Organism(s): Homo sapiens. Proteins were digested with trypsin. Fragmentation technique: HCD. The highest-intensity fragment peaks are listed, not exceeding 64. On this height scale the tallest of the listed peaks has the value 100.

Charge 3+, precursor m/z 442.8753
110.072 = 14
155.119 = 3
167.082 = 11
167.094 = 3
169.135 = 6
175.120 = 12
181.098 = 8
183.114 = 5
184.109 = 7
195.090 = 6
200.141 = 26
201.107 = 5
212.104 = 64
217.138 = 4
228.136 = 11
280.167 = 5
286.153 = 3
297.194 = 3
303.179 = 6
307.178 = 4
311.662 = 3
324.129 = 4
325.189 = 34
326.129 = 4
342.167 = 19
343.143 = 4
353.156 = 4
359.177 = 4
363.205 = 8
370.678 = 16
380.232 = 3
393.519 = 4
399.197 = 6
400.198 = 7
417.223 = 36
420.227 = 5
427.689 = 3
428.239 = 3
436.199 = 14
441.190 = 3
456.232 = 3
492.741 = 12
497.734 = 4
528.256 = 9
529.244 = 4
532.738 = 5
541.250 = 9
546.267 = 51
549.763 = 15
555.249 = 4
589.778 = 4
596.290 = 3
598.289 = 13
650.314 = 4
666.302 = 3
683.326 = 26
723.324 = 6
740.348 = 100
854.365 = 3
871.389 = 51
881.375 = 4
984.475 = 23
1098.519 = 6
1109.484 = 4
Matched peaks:
  110.072 immonium H
  167.094 GH-CO internal
  175.120 y1
  184.109 PN-CO internal
  195.090 GH internal
  200.141 NL-CO internal
  201.107 a2
  212.104 PN internal
  228.136 NL internal
  286.153 y2-NH3
  303.179 y2
  325.189 PNL internal
  326.129 MGH internal
  342.167 y5^2+
  343.143 b3
  359.177 NLM internal
  370.678 y6^2+
  399.197 y10^3+
  400.198 y3-NH3
  417.223 y3
  427.689 y7-NH3^2+
  428.239 a4
  436.199 y7^2+
  456.232 b4
  492.741 y8^2+
  528.256 y4-H2O
  529.244 y4-NH3
  541.250 y9-NH3^2+
  546.267 y4
  549.763 y9^2+
  589.778 y10-NH3^2+
  598.289 y10^2+
  650.314 PNLMGH internal
  666.302 y5-NH3
  683.326 y5
  723.324 y6-NH3
  740.348 y6
  854.365 y7-NH3
  871.389 y7
  984.475 y8
  1098.519 y9
Proposed sequence: MPNLMGHENQR (prob. 99%)
Organism: Homo sapiens
Precursor neutral mass: 1325.604 Da
Order not fixed by the main ion series: none